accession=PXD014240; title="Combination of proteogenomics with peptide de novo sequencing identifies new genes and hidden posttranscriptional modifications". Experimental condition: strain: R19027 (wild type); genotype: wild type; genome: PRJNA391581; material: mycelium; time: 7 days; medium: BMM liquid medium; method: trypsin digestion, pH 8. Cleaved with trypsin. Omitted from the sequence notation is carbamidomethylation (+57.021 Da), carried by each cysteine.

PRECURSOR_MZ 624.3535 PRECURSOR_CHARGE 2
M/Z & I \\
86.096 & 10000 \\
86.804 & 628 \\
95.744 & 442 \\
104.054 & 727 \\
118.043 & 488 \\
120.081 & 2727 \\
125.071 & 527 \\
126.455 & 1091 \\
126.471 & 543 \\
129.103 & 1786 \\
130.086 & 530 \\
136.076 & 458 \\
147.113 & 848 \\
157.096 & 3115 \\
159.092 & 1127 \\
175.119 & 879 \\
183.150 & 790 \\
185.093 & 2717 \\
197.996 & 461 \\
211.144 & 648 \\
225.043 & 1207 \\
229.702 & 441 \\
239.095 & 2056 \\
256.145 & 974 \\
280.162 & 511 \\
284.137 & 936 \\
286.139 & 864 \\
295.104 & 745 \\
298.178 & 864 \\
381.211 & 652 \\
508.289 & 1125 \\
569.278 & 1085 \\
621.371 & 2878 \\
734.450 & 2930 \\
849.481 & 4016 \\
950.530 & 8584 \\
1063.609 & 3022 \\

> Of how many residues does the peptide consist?
Its length is 11 residues.

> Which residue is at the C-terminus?
R, that is, arginine.

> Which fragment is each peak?
  175.119 y(1) +R
  508.289 y(4) +FSV
  621.371 y(5) +I
  734.450 y(6) +L
  849.481 y(7) +D
  950.530 y(8) +T
  1063.609 y(9) +L
  185.093 b(2) +SP
  298.178 b(3) +L
  280.162 b(3)-H2O
  381.211 b(4)-H2O
  157.096 a(2)
  183.150 int. PL-CO
  211.144 int. PL
  86.096 L/I immonium
  120.081 F immonium

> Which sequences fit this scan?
{"SPLTDLIFSVR": "confident, 99%"}

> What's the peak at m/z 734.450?
m/z 734.450: y(6), the last 6 residues (LIFSVR), charge 1+.

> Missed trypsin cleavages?
Missed sites: 0.

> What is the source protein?
Fumarylacetoacetase-like C-terminal domain-containing protein (SMACR_01852, A0A8S9A0D3), residues 220 to 230.

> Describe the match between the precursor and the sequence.
We calculate m/z 624.3533, so the error is +0.2 ppm.